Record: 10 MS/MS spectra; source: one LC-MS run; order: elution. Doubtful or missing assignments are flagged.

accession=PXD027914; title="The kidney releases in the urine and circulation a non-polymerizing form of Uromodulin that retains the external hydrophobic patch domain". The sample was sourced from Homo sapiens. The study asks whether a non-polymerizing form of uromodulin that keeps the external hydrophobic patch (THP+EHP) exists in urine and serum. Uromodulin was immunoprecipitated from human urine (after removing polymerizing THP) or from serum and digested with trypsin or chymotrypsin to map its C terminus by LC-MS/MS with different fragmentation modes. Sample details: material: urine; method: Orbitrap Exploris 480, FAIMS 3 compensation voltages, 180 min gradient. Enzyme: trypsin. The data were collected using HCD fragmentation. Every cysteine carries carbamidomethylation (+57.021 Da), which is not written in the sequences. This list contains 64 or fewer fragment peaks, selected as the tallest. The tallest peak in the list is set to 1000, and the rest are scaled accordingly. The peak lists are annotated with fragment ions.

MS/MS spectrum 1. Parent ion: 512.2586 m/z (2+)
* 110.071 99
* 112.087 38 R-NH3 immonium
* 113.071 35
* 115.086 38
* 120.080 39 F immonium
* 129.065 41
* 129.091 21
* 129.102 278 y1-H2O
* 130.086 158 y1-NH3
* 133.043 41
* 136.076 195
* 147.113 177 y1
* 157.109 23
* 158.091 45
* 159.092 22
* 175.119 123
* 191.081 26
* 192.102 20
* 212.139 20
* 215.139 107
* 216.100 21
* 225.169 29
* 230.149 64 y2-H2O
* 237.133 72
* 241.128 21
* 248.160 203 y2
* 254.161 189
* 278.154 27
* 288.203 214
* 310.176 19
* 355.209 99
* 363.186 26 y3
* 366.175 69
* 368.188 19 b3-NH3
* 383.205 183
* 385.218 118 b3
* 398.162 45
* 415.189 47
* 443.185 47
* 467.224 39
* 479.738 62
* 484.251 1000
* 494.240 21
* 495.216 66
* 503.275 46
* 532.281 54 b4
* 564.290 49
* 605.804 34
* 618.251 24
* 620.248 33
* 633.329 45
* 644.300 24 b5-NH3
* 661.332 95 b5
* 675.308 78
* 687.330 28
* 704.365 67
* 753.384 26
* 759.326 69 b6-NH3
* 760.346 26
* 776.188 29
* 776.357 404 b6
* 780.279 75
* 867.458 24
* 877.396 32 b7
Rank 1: RLDFEDTK
Chance of being right: 98%
Other candidates: none close

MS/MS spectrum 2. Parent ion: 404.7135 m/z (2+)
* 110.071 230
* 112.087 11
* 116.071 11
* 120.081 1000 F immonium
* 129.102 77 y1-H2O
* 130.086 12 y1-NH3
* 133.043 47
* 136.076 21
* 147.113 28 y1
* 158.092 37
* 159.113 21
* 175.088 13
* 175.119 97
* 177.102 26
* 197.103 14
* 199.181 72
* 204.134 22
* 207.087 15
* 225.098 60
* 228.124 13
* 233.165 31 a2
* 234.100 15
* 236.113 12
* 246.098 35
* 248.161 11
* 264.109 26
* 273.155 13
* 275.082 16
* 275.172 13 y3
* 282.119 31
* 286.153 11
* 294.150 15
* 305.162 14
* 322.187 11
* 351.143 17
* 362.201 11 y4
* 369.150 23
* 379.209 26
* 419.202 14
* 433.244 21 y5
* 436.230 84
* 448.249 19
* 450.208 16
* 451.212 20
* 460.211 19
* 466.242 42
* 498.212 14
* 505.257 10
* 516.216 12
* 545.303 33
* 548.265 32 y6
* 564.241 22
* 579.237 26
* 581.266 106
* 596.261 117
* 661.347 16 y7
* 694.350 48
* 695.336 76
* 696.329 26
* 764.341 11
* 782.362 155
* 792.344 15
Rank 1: FLDASGAK
Chance of being right: 65%
Other candidates: IFDANTK [15%]; FIDATNK [5%]

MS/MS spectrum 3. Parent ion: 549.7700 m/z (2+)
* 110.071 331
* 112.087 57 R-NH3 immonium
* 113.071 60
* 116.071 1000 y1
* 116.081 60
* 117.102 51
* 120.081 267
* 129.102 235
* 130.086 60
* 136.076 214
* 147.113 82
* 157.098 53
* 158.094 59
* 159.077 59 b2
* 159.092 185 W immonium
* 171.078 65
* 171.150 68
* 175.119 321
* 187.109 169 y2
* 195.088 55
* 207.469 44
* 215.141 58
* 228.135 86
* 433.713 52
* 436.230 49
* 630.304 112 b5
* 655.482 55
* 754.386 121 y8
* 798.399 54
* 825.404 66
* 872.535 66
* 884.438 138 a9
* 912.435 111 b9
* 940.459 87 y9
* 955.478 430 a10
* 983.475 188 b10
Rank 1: GTWERPGGAAP
Chance of being right: 99%
Other candidates: none close

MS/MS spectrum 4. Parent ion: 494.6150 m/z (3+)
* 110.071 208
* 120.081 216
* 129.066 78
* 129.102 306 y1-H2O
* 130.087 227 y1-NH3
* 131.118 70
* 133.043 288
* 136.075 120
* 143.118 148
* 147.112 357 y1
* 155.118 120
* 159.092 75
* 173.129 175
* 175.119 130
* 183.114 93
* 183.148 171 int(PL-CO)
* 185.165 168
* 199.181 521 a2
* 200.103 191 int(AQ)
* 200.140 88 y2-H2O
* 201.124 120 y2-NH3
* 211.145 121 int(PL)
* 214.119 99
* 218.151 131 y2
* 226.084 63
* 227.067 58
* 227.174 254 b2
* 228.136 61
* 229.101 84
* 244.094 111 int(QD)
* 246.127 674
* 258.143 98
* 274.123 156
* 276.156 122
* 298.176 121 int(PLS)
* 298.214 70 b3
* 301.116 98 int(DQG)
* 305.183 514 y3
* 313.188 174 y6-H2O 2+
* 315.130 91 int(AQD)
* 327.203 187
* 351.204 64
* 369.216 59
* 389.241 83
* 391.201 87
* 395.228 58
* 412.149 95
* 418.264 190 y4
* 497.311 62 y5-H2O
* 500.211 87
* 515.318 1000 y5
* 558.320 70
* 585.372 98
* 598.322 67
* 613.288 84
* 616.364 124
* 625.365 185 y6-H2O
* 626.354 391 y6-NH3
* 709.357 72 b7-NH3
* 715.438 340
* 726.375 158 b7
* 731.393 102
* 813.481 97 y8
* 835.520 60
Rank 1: LLAQDQGLQPLSAK
Chance of being right: 99%
Other candidates: none close

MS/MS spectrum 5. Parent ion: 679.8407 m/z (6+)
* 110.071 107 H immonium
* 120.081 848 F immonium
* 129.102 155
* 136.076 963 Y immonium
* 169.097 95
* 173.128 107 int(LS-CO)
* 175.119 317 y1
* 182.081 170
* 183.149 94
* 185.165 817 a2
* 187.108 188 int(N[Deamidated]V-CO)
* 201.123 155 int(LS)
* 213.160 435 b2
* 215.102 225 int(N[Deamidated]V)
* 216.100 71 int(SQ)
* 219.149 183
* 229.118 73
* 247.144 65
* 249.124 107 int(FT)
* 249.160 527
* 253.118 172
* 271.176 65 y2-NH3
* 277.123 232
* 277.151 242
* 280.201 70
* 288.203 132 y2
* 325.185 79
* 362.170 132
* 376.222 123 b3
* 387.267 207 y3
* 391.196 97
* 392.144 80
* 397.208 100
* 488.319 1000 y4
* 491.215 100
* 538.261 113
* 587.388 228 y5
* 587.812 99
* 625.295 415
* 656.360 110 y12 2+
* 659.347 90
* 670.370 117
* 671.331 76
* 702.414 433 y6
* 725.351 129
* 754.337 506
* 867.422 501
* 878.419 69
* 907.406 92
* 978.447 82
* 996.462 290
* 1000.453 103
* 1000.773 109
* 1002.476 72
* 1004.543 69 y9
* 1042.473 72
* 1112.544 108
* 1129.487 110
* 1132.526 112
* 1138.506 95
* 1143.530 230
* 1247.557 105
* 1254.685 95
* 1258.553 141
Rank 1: VLYLSAFTSKDEGTYTCALHHSGHSPPISSQN[Deamidated]VTVLR
Chance of being right: 90%
Other candidates: none close

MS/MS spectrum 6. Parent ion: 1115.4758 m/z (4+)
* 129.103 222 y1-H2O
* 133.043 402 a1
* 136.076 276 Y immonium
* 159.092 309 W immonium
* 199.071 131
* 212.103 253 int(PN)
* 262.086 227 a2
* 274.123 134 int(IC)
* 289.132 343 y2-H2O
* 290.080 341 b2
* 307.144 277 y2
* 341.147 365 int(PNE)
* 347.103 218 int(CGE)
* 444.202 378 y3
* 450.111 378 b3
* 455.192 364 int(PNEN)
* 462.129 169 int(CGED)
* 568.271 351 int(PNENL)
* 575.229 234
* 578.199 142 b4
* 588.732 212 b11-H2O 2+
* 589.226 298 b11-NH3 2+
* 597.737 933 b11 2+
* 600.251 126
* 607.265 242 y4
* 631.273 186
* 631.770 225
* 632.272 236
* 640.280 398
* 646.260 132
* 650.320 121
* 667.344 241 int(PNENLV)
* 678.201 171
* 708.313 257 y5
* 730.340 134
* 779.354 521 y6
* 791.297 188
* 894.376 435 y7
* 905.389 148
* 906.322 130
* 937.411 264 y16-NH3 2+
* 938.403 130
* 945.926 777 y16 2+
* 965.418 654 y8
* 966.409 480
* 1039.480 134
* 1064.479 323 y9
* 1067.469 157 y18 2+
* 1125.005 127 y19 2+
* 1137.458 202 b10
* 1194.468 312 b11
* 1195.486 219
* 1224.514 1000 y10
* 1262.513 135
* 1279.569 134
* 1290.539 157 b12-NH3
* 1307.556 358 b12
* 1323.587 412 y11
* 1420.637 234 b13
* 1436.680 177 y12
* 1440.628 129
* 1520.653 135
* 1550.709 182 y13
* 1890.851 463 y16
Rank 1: CECKPGYAGNGIICGEDTDLDGWPNENLVCVAN[Deamidated]ATYHCK
Chance of being right: 99%
Other candidates: none close

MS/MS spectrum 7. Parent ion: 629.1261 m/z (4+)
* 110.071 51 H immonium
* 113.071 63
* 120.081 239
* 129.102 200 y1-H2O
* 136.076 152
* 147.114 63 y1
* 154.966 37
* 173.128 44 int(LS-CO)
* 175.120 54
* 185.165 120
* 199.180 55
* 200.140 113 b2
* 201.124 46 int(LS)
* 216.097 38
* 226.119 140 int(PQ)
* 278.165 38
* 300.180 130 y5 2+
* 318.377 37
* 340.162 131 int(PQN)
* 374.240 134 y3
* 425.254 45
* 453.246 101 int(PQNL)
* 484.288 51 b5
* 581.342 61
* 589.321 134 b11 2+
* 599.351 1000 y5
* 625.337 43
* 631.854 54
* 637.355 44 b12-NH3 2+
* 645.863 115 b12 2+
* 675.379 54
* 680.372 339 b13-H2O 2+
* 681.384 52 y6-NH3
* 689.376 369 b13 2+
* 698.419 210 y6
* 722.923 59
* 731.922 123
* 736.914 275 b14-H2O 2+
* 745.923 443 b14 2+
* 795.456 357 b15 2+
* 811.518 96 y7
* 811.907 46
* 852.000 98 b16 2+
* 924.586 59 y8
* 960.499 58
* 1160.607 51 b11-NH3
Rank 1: AKVGQLQLSHN[Deamidated]LSLVILVPQNLK
Chance of being right: 65%
Other candidates: AKVGQLQ[Deamidated]LSHNLSLVILVPQNLK [30%]

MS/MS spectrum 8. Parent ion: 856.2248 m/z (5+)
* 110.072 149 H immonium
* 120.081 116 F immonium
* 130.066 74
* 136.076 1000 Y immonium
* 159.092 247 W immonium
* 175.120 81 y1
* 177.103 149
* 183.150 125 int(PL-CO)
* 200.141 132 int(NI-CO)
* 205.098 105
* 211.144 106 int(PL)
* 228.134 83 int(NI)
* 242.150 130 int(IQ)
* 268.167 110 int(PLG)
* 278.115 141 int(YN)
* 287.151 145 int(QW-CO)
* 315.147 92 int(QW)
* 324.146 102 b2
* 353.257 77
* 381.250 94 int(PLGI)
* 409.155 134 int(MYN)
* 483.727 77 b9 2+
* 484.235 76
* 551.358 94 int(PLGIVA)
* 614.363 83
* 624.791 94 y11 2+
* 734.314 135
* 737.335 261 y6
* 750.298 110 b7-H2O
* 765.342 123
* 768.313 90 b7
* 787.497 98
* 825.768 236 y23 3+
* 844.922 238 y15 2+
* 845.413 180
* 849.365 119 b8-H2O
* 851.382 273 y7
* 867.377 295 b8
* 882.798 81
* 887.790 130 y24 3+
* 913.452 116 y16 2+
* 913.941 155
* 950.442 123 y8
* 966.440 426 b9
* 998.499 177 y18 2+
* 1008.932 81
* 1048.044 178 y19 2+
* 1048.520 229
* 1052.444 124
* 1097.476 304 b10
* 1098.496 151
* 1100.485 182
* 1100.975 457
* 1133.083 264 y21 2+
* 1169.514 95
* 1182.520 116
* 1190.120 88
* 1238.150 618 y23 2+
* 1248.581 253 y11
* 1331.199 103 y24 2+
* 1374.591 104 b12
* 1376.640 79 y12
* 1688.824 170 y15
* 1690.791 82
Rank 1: WHGGN[Deamidated]QSVVMYNIQWPLGIVAVHPSKQPNSVNPCAFSR as its M+1 isotope
Chance of being right: 90%
Other candidates: none close

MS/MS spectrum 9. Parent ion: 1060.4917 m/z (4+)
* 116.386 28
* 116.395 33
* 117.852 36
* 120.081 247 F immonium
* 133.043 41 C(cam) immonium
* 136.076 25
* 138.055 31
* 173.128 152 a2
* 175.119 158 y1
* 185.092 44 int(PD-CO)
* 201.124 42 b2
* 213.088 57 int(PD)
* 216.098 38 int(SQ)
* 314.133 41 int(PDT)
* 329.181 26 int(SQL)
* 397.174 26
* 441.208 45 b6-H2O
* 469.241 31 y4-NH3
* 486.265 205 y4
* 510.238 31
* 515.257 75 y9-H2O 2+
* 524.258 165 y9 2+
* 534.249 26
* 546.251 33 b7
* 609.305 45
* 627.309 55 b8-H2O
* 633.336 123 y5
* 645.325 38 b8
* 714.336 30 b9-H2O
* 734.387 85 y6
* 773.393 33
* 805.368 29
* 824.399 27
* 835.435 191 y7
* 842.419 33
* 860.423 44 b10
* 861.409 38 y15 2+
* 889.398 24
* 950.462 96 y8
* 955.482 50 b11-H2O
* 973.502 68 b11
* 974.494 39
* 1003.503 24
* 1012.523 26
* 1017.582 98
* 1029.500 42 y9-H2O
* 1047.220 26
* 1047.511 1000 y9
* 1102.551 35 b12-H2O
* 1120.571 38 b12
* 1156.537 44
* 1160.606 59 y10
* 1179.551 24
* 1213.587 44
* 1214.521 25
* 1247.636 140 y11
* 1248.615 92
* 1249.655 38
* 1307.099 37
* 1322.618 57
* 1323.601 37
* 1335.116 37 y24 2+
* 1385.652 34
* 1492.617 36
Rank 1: SLGSGGSVSQLFSNFTGSVDDRGTCQCSVSLPDTTFPVDR as its M+1 isotope
Chance of being right: 85%
Other candidates: SLGSGGSVSQLFSN[Deamidated]FTGSVDDRGTCQCSVSLPDTTFPVDR [5%]

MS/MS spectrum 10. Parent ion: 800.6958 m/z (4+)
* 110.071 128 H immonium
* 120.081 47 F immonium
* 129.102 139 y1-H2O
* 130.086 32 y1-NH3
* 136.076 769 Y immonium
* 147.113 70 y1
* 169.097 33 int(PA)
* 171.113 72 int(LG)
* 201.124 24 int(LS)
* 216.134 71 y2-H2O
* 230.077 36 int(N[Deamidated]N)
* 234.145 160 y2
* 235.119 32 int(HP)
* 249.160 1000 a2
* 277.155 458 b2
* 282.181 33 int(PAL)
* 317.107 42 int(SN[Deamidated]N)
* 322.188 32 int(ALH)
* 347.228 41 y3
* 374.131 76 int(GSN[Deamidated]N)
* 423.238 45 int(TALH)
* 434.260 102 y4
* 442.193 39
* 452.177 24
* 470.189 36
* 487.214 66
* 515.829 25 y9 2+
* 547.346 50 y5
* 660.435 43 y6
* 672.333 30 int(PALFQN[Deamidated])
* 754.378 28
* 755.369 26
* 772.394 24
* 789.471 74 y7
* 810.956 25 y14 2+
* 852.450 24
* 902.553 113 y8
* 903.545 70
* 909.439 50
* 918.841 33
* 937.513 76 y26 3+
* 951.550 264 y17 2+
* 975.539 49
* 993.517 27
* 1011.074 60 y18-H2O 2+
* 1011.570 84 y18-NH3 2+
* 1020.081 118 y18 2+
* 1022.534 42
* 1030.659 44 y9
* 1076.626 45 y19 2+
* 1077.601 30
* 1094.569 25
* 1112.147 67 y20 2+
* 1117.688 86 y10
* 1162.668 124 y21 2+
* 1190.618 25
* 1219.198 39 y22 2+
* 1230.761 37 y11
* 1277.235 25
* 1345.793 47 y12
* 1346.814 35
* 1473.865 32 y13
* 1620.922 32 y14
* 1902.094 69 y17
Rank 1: LYLGSN[Deamidated]NLTALHPALFQN[Deamidated]LSKLELLSLSK
Chance of being right: 50%
Other candidates: LYLGSNN[Deamidated]LTALHPALFQN[Deamidated]LSKLELLSLSK [40%]